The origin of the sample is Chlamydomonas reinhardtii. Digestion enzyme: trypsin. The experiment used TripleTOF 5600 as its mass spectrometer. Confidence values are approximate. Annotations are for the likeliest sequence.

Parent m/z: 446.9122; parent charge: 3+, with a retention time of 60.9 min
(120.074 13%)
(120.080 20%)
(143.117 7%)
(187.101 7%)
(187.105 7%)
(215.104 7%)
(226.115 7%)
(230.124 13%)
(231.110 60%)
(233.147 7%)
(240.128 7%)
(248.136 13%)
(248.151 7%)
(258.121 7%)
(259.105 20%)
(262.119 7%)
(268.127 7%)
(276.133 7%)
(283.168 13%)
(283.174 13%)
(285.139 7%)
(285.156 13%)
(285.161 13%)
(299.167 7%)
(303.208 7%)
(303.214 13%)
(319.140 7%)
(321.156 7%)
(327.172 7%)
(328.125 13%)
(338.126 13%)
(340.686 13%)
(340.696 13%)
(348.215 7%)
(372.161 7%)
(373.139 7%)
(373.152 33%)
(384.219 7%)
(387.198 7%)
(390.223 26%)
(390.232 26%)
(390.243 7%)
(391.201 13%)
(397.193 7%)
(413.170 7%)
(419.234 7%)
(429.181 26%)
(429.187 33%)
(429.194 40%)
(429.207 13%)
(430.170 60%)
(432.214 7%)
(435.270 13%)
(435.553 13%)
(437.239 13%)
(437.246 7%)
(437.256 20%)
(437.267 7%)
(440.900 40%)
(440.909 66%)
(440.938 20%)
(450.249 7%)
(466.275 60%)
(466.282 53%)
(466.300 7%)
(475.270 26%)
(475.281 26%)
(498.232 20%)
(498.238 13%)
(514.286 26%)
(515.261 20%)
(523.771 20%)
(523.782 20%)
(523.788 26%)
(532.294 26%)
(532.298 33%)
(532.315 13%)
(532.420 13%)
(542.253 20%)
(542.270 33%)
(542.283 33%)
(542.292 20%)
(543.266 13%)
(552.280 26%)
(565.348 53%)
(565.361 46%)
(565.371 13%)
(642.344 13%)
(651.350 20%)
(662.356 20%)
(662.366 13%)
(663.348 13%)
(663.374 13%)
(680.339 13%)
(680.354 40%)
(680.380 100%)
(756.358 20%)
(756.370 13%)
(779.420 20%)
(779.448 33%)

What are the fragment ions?
303.214	y2
466.275	y3
565.348	y4
283.174	y4^2
680.380	y5
340.686	y5^2
779.448	y6
390.223	y6^2
475.281	y8^2
532.298	y9^2
276.133	b2
662.366	y5-18
663.348	y5-17
523.782	y9-17^2
258.121	b2-18
259.105	b2-17
372.161	b3-18
373.152	b3-17
429.187	b4-18
430.170	b4-17
542.270	b5-18
543.266	b5-17
756.370	b7-18
248.136	a2
440.909	precursor-18^3
285.156	internal NGL
319.140	internal FNG
120.080	immonium F

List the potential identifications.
{"QFNGLVDVYRK": "confident, 99%"}

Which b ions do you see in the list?
b2.

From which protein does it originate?
ADP,ATP carrier protein (ABT, P27080), residues 155 to 165.